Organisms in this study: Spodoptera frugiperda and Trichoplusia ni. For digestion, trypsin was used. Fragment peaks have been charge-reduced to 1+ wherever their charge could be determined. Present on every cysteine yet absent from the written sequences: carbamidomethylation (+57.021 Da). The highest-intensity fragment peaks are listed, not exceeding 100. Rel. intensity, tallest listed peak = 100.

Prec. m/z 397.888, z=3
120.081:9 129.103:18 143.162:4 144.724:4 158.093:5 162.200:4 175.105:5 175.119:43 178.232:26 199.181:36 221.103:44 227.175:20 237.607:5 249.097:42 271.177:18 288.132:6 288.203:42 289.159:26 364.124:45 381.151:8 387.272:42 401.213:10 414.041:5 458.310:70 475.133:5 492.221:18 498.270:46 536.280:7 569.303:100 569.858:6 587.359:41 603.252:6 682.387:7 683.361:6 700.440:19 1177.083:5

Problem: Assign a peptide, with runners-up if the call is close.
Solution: (-17.03)-QHDKLEAVLR, 99%

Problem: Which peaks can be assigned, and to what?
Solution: y1-NH3 at 158.093; y1 at 175.119; a2 at 221.103; b4-H2O++ at 237.607; b2 at 249.097; y2-NH3 at 271.177; y2 at 288.203; b3 at 364.124; y3 at 387.272; y4 at 458.310; b4 at 492.221; y5 at 587.359; y6 at 700.440

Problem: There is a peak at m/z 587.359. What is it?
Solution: m/z 587.359 is identified as y5, representing the last 5 residues (EAVLR), charge 1+.

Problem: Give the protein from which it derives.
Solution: Protein transport protein Sec24C isoform X1 (LOC118280581, A0A9R0ERW4, Spodoptera frugiperda), residues 1324 to 1333; it is shared, with other genes numbering 1.